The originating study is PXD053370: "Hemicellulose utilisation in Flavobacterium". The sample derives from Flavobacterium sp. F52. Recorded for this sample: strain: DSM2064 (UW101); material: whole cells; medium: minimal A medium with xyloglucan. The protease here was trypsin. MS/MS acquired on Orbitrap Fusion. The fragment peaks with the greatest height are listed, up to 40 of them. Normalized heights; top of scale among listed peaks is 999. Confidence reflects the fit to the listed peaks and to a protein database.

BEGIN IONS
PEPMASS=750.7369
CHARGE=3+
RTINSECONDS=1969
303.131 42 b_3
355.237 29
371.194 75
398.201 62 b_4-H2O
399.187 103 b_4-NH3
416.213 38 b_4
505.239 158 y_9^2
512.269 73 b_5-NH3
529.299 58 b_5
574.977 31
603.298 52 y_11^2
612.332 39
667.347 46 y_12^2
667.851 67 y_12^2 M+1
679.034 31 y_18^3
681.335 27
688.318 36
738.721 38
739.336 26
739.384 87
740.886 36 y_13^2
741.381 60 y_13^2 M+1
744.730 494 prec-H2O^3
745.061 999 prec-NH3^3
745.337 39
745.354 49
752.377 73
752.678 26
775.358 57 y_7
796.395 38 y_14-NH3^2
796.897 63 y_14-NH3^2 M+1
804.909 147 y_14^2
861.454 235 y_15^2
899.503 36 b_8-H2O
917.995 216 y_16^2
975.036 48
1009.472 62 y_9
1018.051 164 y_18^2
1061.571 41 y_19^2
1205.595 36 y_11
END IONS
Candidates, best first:
* QSSIIIQFKPVPHSSFSYGK (99%)
Monoisotopic mass: 2249.1845 Da
Error: +2.0 ppm
Share of listed intensity explained: 85%
Measured neutral mass: 2249.189 Da